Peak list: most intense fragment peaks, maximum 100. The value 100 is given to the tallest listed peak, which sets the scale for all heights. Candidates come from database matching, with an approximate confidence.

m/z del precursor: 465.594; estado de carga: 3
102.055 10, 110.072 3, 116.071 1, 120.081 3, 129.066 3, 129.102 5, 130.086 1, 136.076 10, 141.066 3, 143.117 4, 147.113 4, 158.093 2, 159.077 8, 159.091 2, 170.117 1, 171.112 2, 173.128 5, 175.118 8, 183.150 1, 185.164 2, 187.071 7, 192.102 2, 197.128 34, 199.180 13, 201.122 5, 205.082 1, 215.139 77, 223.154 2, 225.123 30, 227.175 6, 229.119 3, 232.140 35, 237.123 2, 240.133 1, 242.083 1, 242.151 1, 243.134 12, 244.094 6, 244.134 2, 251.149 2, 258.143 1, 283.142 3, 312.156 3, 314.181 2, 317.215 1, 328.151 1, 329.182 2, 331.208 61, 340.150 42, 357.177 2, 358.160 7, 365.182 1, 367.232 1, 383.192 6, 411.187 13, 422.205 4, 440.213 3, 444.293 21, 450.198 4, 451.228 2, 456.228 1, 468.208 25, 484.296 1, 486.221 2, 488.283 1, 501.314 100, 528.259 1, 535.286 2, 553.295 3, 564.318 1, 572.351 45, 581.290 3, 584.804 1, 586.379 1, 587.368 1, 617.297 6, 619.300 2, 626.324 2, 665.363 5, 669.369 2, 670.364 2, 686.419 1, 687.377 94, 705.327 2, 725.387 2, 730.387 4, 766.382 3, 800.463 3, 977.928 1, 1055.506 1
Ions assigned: 199.180 -> a2, 102.055 -> immonium E, 227.175 -> b2, 129.102 -> y1-H2O, 147.113 -> y1, 110.072 -> immonium H, 626.324 -> y5, 670.364 -> b7, 725.387 -> y6, 1055.506 -> y10, 584.804 -> y11^2+, 528.259 -> y10^2+, 456.228 -> y8^2+, 130.086 -> y1-NH3, 258.143 -> y2-H2O
Suggested sequence: LLLGSDAVHNVEK
Confidence: 90%
Formula: C61H103N17O20; Calculated mass: 1393.7565 Da; Share of listed intensity explained: 7%; Bond coverage: 6 of 12
Probable co-eluting peptide: ELDAGIVGR (2+, m/z 465.26): 175.118 -> y1, 232.140 -> y2, 243.134 -> b2, 331.208 -> y3, 358.160 -> b3, 444.293 -> y4, 486.221 -> b5, 501.314 -> y5, 572.351 -> y6, 687.377 -> y7, 800.463 -> y8

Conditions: The digestion used trypsin. MS2 spectra: HCD, acquired on Orbitrap Exploris 480.